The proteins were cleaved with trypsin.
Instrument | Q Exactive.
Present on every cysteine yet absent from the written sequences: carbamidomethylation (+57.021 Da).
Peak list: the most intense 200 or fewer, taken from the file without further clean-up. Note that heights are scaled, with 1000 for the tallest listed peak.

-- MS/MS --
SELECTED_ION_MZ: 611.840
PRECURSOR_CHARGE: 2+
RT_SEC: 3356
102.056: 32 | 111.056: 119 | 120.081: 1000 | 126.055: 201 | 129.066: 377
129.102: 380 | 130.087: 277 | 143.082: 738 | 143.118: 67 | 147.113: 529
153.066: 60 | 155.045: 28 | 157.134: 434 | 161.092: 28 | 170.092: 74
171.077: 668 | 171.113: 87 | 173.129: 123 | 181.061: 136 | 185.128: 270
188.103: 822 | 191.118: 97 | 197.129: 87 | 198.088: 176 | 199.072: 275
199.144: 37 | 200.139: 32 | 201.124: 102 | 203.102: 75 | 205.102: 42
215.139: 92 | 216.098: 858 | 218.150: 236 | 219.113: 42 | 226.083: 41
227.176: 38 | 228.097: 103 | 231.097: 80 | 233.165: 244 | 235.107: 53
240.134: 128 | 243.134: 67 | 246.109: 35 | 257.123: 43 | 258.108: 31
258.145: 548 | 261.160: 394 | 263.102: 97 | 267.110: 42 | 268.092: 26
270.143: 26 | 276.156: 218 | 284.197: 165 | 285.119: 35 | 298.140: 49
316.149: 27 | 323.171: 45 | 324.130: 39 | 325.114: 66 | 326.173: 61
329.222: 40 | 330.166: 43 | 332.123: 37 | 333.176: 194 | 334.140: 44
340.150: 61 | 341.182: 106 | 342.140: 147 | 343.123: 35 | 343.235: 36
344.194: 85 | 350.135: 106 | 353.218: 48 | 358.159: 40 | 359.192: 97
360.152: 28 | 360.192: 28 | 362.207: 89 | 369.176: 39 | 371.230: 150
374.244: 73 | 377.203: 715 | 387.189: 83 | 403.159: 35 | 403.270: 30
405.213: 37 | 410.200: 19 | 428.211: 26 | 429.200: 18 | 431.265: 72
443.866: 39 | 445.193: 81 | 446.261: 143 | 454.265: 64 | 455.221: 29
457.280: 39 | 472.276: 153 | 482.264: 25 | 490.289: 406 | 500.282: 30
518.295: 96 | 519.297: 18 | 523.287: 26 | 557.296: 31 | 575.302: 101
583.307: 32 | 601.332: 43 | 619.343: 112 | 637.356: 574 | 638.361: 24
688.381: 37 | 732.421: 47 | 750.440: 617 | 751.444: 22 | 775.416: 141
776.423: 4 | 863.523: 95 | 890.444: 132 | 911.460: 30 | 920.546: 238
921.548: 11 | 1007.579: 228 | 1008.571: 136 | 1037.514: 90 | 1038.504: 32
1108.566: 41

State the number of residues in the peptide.
The peptide has 11 residues.

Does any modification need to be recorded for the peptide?
None.

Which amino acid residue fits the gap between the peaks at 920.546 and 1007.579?
Taking the difference yields 87.033, in agreement with serine (S), residue mass 87.032.

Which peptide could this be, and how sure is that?
NTSGILFLTEK
Match confidence: 99%

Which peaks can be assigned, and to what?
120.081 F immonium | 216.098 b2 | 188.103 a2 | 377.203 y3 | 750.440 y6 | 637.356 y5 | 258.145 y2-H2O | 147.113 y1 | 490.289 y4 | 261.160 internal-LF | 129.102 y1-H2O | 130.087 y1-NH3 | 199.072 b2-NH3 | 233.165 internal-LF-CO | 920.546 y8 | 1007.579 y9 | 276.156 y2 | 198.088 b2-H2O | 284.197 internal-GIL | 472.276 y4-H2O | 371.230 internal-SGIL | 342.140 b4-H2O | 619.343 y5-H2O | 228.097 internal-TSG-H2O | 359.192 y3-H2O | 863.523 y7 | 215.139 internal-LT | 362.207 internal-FLT | 197.129 internal-LT-H2O | 171.113 internal-GI | 344.194 internal-FLT-H2O | 231.097 internal-TE | 203.102 internal-TE-CO | 374.244 internal-ILF | 431.265 internal-GILF | 143.118 internal-GI-CO | 227.176 internal-IL | 343.123 b4-NH3 | 285.119 b3-H2O | 246.109 internal-TSG | 102.056 E immonium | 455.221 b5-H2O | 360.152 b4 | 360.192 y3-H2O M+1 | 638.361 y5 M+1 | 751.444 y6 M+1 | 921.548 y8 M+1
Probable second peptide in the scan: IAFDSIEIDAK, 2+, precursor 611.32. Ions: 185.128 b2 | 218.150 y2 | 333.176 y3 | 446.261 y4 | 575.302 y5 | 775.416 y7 | 890.444 y8 | 1037.514 y9